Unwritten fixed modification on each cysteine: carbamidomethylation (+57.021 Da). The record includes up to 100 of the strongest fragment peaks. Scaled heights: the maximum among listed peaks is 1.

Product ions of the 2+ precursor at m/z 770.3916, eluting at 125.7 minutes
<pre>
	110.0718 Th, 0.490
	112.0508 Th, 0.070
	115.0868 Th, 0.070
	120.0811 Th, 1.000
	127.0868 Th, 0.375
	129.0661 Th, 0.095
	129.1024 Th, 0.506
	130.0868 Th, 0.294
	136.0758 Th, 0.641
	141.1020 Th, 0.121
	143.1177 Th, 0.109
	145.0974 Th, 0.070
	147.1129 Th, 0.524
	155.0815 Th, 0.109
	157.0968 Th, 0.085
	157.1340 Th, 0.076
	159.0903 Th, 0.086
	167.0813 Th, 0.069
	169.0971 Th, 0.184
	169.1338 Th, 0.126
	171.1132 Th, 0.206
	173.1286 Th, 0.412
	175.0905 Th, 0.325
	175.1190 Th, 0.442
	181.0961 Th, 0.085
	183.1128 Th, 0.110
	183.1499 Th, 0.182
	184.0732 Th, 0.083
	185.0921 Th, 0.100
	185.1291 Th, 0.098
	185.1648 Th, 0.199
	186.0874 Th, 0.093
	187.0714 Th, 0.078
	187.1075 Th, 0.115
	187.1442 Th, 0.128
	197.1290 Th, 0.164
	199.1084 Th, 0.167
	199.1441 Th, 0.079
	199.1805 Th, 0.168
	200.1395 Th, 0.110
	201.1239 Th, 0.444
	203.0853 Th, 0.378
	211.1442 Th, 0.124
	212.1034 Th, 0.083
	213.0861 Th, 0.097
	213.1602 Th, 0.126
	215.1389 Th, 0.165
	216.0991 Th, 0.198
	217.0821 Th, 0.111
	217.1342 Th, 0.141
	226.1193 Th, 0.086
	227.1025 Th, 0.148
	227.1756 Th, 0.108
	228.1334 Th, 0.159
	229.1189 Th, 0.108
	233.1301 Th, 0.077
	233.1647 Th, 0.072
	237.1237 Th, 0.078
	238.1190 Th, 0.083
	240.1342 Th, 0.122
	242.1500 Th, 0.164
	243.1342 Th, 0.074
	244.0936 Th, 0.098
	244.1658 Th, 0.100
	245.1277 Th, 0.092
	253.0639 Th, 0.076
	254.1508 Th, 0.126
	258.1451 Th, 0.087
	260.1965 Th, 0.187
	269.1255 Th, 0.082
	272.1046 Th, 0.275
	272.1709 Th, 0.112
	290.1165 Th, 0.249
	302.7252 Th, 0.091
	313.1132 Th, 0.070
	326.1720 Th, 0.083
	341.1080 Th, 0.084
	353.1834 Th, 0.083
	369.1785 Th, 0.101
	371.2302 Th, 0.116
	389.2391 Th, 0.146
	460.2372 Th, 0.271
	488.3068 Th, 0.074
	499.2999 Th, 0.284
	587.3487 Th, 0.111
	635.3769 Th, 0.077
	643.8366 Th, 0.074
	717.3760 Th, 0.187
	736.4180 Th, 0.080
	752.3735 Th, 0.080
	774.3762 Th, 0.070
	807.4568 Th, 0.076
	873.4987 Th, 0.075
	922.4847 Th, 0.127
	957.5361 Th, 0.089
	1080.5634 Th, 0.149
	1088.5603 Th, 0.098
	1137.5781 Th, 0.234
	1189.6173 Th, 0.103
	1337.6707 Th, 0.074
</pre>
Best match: AMSLSQDATFVELK, 0.99
Molecular formula: C67H110N16O23S
Theoretical neutral mass: 1538.7650 Da
Share of listed intensity explained: 29%
Cleavages seen: 11 of 13
Protein: Glucose-6-phosphate isomerase (gpi-1, Q7K707)
Observed mass: 1538.769 Da
Residues whose order the peaks leave open: A1-M2, S5-Q6
Matched peaks: y1 = 147.1129, y2 = 260.1965, y3 = 389.2391, y4 = 488.3068, y5 = 635.3769, y6 = 736.4180, y7 = 807.4568, y8 = 922.4847, y10 = 1137.5781, b2 = 203.0853, b3 = 290.1165, y1-H2O = 129.1024, y1-NH3 = 130.0868, y3-H2O = 371.2302, b3-H2O = 272.1046, a2 = 175.0905, F immonium = 120.0811

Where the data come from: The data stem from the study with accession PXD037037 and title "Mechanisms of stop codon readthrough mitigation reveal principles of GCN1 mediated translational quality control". The study covers Caenorhabditis elegans and Homo sapiens. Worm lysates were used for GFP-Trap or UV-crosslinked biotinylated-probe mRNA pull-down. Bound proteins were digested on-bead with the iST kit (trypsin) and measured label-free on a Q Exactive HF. The protein sample was treated with trypsin for digestion. Precursors were fragmented using HCD; instrument: Q Exactive HF.